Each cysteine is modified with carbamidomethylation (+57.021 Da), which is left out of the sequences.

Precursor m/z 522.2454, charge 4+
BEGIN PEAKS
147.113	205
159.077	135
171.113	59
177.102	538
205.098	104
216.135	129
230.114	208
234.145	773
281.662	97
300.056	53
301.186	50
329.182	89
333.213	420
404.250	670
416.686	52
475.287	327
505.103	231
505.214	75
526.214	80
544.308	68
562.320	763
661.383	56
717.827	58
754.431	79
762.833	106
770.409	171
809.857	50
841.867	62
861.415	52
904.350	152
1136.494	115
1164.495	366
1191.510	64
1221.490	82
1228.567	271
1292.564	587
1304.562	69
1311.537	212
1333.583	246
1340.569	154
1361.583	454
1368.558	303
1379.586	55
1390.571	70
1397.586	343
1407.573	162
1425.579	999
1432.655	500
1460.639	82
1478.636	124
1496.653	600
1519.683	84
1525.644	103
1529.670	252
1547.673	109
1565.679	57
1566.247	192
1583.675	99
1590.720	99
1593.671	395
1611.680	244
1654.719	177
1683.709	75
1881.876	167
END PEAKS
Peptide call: GFTNFALDFLM[Oxidation]GGVSAAVSK, carrying a calcium ion in place of two protons (+37.947 Da) at an undetermined site
Assignment confidence: strong, 90%
Precursor neutral mass: 2084.952 Da
Peak identities:
- 147.113: y1+
- 159.077: int SA
- 171.113: int AV
- 177.102: a2+
- 205.098: b2+
- 216.135: y2-H2O+
- 230.114: int SAA
- 234.145: y2+
- 281.662: y6++
- 329.182: int VSAA
- 333.213: y3+
- 404.250: y4+
- 475.287: y5+
- 544.308: y6-H2O+
- 562.320: y6+
- 661.383: y7+
- 904.350: b8+
- 1164.495: b10+
- 1304.562: b12-CH4SO+
- 1311.537: b11+
- 1340.569: a12+
- 1361.583: b13-CH4SO+
- 1368.558: b12+
- 1397.586: a13+
- 1407.573: b13-H2O+
- 1425.579: b13+
- 1547.673: b15-CH4SO+
- 1593.671: b15-H2O+
- 1611.680: b15+
- 1881.876: y18+

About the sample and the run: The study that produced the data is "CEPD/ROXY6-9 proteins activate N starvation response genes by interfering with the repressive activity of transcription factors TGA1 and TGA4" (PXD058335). The sample is from Arabidopsis thaliana. Experimental condition: strain: Col-0; material: root; treatment: biotin 150 µM, 1 h; extract: streptavidin pull-down of biotinylated proteins. Proteins were cut into peptides with trypsin. Instrument: Q Exactive HF. Fragment peaks have been charge-reduced to 1+ wherever their charge could be determined.